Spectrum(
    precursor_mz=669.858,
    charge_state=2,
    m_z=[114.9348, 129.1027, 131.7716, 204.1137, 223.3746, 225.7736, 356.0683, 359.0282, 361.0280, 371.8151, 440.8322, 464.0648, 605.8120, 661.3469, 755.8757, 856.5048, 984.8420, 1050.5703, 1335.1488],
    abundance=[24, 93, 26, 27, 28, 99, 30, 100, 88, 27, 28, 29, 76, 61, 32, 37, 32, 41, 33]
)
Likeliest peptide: KC[Carbamidomethyl]GHTNQLRPK, 0.90
Modified residues: carbamidomethylation on C2
Calculated monoisotopic mass: 1337.6986 Da
Matched intensity: 34%
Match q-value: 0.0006
From protein: Ubiquitin-ribosomal protein eL40A fusion protein (RPL40A, P0CH08)
Protein's organism: Saccharomyces cerevisiae
Order not fixed by the main ion series: G3-H4, T5-K11
Fragment annotation:
ion	m/z
y1-18	129.1027
y10^2	605.8120
p-17^2	661.3469
y7	856.5048
y9	1050.5703

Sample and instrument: Species in the dataset: Chlamydomonas reinhardtii and Saccharomyces cerevisiae. Experimental condition: material: cell lysate; medium: full medium with 2% glucose; extract: GFP-Trap co-immunoprecipitation, on-bead tryptic digest. Protease used: trypsin. Recorded on Q Exactive HF. Fragments with a clear isotope pattern were recalculated as singly charged ions.